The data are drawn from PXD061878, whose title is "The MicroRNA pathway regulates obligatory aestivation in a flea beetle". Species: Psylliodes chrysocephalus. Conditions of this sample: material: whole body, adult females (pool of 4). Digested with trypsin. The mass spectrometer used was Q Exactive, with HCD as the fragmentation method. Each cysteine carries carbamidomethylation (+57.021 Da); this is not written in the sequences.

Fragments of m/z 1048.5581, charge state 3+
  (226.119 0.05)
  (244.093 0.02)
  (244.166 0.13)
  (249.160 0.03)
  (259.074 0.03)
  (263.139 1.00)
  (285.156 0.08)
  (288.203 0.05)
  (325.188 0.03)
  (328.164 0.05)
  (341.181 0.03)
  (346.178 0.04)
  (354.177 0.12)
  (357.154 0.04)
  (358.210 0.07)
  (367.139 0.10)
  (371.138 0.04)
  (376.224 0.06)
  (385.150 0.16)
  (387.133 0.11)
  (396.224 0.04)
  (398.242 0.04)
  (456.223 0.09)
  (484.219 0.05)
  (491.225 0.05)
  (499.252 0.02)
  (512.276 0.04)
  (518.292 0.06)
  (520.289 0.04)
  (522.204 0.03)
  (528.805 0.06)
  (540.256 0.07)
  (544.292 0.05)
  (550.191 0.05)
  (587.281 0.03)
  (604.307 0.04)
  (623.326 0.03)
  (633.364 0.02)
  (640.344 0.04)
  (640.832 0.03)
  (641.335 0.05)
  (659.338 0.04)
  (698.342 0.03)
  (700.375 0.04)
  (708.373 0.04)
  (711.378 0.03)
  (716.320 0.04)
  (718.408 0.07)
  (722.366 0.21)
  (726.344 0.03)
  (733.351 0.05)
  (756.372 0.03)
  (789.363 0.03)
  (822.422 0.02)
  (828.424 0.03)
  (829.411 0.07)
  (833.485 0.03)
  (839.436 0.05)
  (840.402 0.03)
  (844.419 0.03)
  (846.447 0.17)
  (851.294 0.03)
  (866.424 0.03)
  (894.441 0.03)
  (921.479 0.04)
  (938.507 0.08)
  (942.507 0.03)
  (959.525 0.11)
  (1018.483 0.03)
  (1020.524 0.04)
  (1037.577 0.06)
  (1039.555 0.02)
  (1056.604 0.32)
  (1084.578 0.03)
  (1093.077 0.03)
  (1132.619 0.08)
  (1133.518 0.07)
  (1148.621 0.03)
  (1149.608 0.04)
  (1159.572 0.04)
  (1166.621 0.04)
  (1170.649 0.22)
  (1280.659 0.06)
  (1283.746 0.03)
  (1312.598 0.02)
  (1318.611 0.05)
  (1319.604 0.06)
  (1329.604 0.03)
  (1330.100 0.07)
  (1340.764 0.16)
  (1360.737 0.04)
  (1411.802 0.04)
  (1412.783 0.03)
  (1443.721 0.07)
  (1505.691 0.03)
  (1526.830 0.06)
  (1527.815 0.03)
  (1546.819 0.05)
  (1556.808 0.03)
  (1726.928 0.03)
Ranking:
  AYANALEIIPFTLAEN(deam)AGLNPIQTVTELR, 70%
Neutral mass: 3142.652 Da
Identified fragments:
| m/z | ion |
|---|---|
| 244.093 | N(deam)AG internal |
| 285.156 | GLN internal |
| 288.203 | y2 |
| 325.188 | LNP internal |
| 328.164 | PFT-H2O internal |
| 346.178 | PFT internal |
| 358.210 | IPF internal |
| 491.225 | b5 |
| 518.292 | y4 |
| 520.289 | y9-NH3^2+ |
| 528.805 | y9^2+ |
| 587.281 | b6-NH3 |
| 604.307 | b6 |
| 633.364 | y11-H2O^2+ |
| 659.338 | PFTLAE internal |
| 716.320 | b7-NH3 |
| 718.408 | y6 |
| 733.351 | b7 |
| 828.424 | y15^2+ |
| 829.411 | b8-NH3 |
| 846.447 | b8 |
| 942.507 | b9-NH3 |
| 959.525 | b9 |
| 1039.555 | b10-NH3 |
| 1056.604 | y9 |
| 1084.578 | y20-NH3^2+ |
| 1093.077 | y20^2+ |
| 1149.608 | y21^2+ |
| 1170.649 | y10 |
| 1283.746 | y11 |
| 1340.764 | y12 |
| 1411.802 | y13 |
| 1526.830 | y14 |
| 1527.815 | y28-H2O^2+ |
| 1726.928 | y16 |